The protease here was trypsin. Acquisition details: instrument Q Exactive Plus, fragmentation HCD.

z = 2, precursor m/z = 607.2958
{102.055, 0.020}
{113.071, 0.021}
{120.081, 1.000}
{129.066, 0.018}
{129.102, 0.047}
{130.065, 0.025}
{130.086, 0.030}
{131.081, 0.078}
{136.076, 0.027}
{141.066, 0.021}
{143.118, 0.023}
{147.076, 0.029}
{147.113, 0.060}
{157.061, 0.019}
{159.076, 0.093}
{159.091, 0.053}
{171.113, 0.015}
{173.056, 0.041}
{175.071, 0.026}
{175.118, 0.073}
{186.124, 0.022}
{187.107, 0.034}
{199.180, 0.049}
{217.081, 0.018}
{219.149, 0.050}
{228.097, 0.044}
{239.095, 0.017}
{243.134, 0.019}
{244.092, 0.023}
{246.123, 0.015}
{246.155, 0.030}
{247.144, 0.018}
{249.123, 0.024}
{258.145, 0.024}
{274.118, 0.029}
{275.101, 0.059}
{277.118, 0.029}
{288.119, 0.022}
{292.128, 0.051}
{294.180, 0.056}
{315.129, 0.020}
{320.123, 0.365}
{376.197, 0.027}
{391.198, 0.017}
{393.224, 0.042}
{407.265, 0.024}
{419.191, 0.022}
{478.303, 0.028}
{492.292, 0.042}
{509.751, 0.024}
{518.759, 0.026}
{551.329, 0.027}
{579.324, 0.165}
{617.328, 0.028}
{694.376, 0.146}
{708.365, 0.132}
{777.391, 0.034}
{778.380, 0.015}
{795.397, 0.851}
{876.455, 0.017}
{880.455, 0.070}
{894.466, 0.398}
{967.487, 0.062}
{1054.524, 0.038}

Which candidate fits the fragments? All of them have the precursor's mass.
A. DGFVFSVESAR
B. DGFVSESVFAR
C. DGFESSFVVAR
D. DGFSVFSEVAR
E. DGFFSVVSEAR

The answer is B.

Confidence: very high
Peak annotations: 102.055 [immonium E], 120.081 [immonium F], 173.056 [b2+], 175.118 [y1+], 187.107 [internal VS], 217.081 [internal SE], 219.149 [internal FV-CO], 246.155 [y2+], 247.144 [internal FV], 292.128 [a3+], 320.123 [b3+], 376.197 [y3-NH3+], 391.198 [a4+], 393.224 [y3+], 419.191 [b4+], 492.292 [y4+], 579.324 [y5+], 708.365 [y6+], 777.391 [y7-H2O+], 795.397 [y7+], 876.455 [y8-H2O+], 894.466 [y8+]